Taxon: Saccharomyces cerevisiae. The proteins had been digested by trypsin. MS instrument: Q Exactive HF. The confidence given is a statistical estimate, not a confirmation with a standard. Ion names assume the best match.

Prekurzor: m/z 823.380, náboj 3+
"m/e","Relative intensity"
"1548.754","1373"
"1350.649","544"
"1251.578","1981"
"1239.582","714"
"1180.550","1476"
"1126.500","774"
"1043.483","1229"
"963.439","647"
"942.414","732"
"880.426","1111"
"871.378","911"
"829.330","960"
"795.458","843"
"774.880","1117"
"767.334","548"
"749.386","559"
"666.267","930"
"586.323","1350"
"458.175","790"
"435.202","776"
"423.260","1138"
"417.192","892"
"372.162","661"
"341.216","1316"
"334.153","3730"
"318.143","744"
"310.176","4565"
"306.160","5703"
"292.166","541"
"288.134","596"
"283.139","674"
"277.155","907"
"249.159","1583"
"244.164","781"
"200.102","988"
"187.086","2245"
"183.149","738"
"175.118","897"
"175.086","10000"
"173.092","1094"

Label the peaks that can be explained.
y2 310.176
y3 423.260
y4 586.323
y5 749.386
y6 880.426
y7 1043.483
y8 1180.550
y9 1251.578
y10 1350.649
y12 1548.754
y12++ 774.880
b2 334.153
b3 435.202
y2-H2O 292.166
b3-H2O 417.192
a2 306.160
int(TA) 173.092
int(AQ) 200.102
int(YI-CO) 249.159
int(YI) 277.155
int(WT) 288.134
int(YMY) 458.175

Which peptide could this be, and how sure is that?
1. FWTAQGDNPTVAHYMYYIYK	firm, 99%

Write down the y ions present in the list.
y2, y3, y4, y5, y6, y7, y8, y9, y10 and y12.

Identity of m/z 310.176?
The peak at m/z 310.176 is y2: the last 2 residues (YK), charge 1+.